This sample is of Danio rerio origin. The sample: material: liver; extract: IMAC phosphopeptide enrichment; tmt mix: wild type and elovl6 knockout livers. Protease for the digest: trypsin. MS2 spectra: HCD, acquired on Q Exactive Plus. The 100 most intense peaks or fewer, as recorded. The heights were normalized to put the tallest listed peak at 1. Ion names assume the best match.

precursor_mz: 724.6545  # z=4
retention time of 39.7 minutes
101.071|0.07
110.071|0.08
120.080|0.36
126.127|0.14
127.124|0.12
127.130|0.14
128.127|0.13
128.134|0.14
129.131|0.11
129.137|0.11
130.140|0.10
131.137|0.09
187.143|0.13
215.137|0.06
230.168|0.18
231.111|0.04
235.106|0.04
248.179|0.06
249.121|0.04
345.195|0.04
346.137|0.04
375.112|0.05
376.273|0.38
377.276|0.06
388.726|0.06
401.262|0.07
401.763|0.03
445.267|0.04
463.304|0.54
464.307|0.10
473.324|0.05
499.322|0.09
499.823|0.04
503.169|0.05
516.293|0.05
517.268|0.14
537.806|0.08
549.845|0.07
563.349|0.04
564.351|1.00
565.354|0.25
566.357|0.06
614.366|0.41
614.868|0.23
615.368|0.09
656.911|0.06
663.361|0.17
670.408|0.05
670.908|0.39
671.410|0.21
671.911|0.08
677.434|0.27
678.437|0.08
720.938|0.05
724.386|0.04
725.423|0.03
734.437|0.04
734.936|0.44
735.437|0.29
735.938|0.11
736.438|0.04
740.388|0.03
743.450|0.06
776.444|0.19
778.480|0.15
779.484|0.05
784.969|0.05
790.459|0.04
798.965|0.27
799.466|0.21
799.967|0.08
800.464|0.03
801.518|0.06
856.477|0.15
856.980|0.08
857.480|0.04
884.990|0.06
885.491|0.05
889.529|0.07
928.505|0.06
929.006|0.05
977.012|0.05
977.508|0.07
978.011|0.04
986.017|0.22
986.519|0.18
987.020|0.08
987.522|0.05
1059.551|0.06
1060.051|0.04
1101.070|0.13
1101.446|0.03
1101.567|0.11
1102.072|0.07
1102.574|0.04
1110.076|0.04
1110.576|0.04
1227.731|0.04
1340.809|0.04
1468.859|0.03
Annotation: y1 = 376.273, y2 = 463.304, y3 = 564.351, y4 = 677.434, y5 = 778.480, b1 = 345.195, b3 = 801.518, b3 2+ = 401.262, b5 2+ = 499.322, b6 2+ = 549.845, b7 = 1227.731, b7 2+ = 614.366, b8 = 1340.809, b8 2+ = 670.908, b9 = 1468.859, b9 2+ = 734.936, b10 2+ = 798.965, b11 2+ = 856.477, b12 2+ = 884.990, b13 2+ = 928.505, b14 2+ = 986.017, b15 2+ = 1059.551, b16 2+ = 1110.076, b10-NH3 2+ = 790.459, b14-H2O 2+ = 977.012, b16-H2O 2+ = 1101.070, internal TI-CO = 187.143, internal TI = 215.137, internal FT-H2O = 231.111, internal FT = 249.121, internal N(+0.98)GSD = 375.112, Q immonium = 101.071, F immonium = 120.080, tag ion = 230.168, reporter = 126.127, reporter = 127.124, reporter = 127.130, reporter = 128.127, reporter = 128.134, reporter = 129.131, reporter = 129.137, reporter = 130.140, reporter = 131.137, y1 isotope = 377.276, b3 2+ isotope = 401.763, y2 isotope = 464.307, b5 2+ isotope = 499.823, y3 isotope = 565.354, y3 2nd isotope = 566.357, b7 2+ isotope = 614.868, b7 2+ 2nd isotope = 615.368, b8 2+ isotope = 671.410, b8 2+ 2nd isotope = 671.911, y4 isotope = 678.437, b9 2+ isotope = 735.437, b9 2+ 2nd isotope = 735.938, b9 2+ 3rd isotope = 736.438, y5 isotope = 779.484, b10 2+ isotope = 799.466, b10 2+ 2nd isotope = 799.967, b10 2+ 3rd isotope = 800.464, b11 2+ isotope = 856.980, b11 2+ 2nd isotope = 857.480, b12 2+ isotope = 885.491, b13 2+ isotope = 929.006, b14-H2O 2+ isotope = 977.508, b14-H2O 2+ 2nd isotope = 978.011, b14 2+ isotope = 986.519, b14 2+ 2nd isotope = 987.020, b14 2+ 3rd isotope = 987.522, b15 2+ isotope = 1060.051, b16-H2O 2+ isotope = 1101.567, b16-H2O 2+ 2nd isotope = 1102.072, b16-H2O 2+ 3rd isotope = 1102.574, b16 2+ isotope = 1110.576
Peptide call: (+229.16)-DVK(+229.16)PVTEIQQN(+0.98)GSDFTITSK(+229.16)
Posterior probability: 0.99
Monoisotopic mass: 2894.5846 Da | Error: +1.5 ppm | Explained intensity: 86% | Source protein: Fatty acid-binding protein 10-A, liver basic (fabp10a, Q9I8L5) | Protein positions: 34-53 | Protein's organism: Danio rerio